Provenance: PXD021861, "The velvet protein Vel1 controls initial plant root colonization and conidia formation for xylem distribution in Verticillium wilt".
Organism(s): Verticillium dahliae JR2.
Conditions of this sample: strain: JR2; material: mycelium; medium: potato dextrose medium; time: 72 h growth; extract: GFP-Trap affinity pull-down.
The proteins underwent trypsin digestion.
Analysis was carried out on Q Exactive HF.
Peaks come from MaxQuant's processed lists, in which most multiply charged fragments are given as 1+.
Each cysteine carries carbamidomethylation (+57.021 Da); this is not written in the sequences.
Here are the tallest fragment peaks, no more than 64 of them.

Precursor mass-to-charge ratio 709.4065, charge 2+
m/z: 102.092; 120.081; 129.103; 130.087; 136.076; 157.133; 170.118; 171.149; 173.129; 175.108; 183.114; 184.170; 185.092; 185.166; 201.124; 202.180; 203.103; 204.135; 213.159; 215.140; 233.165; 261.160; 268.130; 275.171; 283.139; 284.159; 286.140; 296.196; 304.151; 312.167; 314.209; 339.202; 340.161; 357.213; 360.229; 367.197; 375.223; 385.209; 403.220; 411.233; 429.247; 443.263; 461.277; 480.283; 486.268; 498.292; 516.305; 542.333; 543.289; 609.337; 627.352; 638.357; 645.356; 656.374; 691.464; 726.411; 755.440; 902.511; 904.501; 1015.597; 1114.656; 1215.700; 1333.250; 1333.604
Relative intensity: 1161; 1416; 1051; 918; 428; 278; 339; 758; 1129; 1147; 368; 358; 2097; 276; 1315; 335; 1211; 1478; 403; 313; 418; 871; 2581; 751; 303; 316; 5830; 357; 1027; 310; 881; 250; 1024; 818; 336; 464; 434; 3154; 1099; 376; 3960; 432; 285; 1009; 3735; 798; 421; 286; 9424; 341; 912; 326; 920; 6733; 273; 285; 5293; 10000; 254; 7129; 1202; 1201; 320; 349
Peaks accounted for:
- 204.135: y2
- 275.171: y3
- 429.247: y5
- 486.268: y6
- 543.289: y7
- 656.374: y8
- 755.440: y9
- 902.511: y10
- 1015.597: y11
- 1114.656: y12
- 203.103: b2
- 304.151: b3
- 403.220: b4
- 516.305: b5
- 129.103: y1-H2O
- 130.087: y1-NH3
- 185.092: b2-H2O
- 286.140: b3-H2O
- 385.209: b4-H2O
- 498.292: b5-H2O
- 645.356: b6-H2O
- 175.108: a2
- 375.223: a4
- 173.129: int. TV-CO
- 183.114: int. TV-H2O
- 185.166: int. VL-CO
- 201.124: int. TV
- 213.159: int. VL
- 233.165: int. LF-CO
- 261.160: int. LF
- 283.139: int. GPGA
- 296.196: int. TVL-H2O
- 314.209: int. TVL
- 360.229: int. VLF
- 461.277: int. TVLF
- 120.081: Imm-F
First choice: TTTVLFVLGGPGAGK
ID confidence: 0.99
Modifications: none
Chemical formula: C65H108N16O19
Precursor mass error: +0.6 ppm
Bond coverage: 11 of 14
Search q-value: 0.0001
From protein: Uridylate kinase (BJF96_g2008, A0A444S2Y2)
Position in protein: 120-134
Organism: Verticillium dahliae
Residues the ladder does not order: P11-G12, G14-K15